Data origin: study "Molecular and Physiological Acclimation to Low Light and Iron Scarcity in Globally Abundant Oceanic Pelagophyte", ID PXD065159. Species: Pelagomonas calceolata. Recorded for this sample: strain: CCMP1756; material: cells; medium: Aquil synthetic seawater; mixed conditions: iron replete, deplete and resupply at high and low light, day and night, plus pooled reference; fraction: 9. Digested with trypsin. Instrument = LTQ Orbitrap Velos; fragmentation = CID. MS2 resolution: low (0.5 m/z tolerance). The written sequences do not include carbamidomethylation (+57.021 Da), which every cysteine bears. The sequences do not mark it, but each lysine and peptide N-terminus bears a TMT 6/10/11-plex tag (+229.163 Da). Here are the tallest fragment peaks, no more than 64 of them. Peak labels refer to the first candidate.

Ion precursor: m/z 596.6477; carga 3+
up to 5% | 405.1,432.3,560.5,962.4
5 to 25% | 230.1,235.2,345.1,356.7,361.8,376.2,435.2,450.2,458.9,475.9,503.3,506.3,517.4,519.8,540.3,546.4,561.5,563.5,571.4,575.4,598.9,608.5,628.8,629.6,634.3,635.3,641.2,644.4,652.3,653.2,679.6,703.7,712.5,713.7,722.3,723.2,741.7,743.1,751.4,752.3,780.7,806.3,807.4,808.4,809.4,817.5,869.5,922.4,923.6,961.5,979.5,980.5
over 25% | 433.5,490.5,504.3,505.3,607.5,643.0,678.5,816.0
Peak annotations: 504.3 [y3], 607.5 [b9^2], 643.0 [b10^2], 490.5 [b7^2 or y8^2], 678.5 [b11^2], 505.3 [y3 13C], 979.5 [b7], 751.4 [b4], 808.4 [b5], 922.4 [b6], 376.2 [y1], 652.3 [b3], 575.4 [y4], 712.5 [y5], 809.4 [b5 13C], 345.1 [b1], 356.7 [y5^2], 752.3 [b4 13C], 653.2 [b3 13C], 961.5 [b7-H2O], 722.3 [y12^2], 923.6 [b6 13C]
Proposed peptide: DFCVGNGPHAAGK
Confidence: 0.99
Calculated mass: 1786.9190 Da | Precursor mass error: +1.2 ppm | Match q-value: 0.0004 | From protein: Tectonic domain-containing protein (PECAL_6P09370, A0A8J2X759) | Location: 541-553 | Taxon: Pelagomonas calceolata | Neutral mass: 1786.921 Da